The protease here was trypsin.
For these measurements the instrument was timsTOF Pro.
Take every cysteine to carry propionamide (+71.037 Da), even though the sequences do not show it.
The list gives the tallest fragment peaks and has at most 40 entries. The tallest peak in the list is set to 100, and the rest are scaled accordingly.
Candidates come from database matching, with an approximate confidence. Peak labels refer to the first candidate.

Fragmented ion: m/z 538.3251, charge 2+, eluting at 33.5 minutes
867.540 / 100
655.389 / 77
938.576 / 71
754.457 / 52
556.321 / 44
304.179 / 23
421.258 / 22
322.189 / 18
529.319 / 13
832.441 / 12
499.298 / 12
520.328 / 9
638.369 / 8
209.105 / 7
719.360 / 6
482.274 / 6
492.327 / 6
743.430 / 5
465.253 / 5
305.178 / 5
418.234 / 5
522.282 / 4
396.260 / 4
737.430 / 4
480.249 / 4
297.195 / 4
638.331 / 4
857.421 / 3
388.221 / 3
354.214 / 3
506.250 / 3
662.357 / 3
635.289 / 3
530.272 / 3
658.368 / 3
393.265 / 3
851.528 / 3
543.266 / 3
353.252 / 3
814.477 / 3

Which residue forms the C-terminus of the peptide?
It is arginine (R).

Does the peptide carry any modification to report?
No.

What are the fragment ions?
867.540 [y9], 655.389 [y7], 938.576 [y10], 754.457 [y8], 556.321 [y6], 304.179 [b3-18], 421.258 [b4], 322.189 [b3], 529.319 [precursor-18(2+)], 499.298 [y5], 520.328 [b5], 638.369 [y7-17], 209.105 [b2], 482.274 [y5-17], 492.327 [a5], 737.430 [y8-17]

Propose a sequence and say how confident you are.
HALVVGPGLGR
Match probability: 99%